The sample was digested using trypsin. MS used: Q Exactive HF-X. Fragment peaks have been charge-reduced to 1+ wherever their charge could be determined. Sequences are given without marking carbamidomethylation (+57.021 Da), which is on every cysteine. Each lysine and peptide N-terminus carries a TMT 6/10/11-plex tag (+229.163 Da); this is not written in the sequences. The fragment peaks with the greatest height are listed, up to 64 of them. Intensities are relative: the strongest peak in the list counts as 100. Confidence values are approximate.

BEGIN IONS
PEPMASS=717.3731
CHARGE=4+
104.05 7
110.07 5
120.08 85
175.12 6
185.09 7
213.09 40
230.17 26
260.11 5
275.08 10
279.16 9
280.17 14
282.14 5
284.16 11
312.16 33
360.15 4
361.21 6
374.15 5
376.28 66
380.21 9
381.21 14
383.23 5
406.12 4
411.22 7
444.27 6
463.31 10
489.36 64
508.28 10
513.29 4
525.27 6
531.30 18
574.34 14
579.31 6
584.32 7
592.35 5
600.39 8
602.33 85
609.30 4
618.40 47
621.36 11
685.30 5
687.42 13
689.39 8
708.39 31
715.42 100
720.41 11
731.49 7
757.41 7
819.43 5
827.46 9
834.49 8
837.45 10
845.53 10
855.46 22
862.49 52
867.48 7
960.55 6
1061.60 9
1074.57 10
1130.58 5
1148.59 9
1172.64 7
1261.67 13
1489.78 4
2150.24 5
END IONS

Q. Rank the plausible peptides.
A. DVSALFPDVVNCMQTDNLELK (prob. 0.99)

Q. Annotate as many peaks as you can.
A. 104.05 -> imm M; 120.08 -> imm F; 185.09 -> int(PD-CO); 213.09 -> int(PD); 230.17 -> intact tag; 260.11 -> int(MQ); 275.08 -> int(NC); 312.16 -> int(PDV); 360.15 -> int(FPD); 374.15 -> int(VNC); 376.28 -> y1; 406.12 -> int(NCM); 411.22 -> int(PDVV); 444.27 -> b2; 489.36 -> y2; 513.29 -> b3-H2O; 525.27 -> int(PDVVN); 531.30 -> b3; 574.34 -> a4; 584.32 -> b4-H2O; 600.39 -> y3-H2O; 602.33 -> b4; 618.40 -> y3; 685.30 -> int(PDVVNC); 687.42 -> a5; 715.42 -> b5; 731.49 -> y4; 834.49 -> a6; 845.53 -> y5; 862.49 -> b6; 960.55 -> y6; 1061.60 -> y7; 1074.57 -> b8; 1172.64 -> y8-NH3

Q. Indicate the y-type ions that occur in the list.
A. y1, y2, y3, y4, y5, y6 and y7.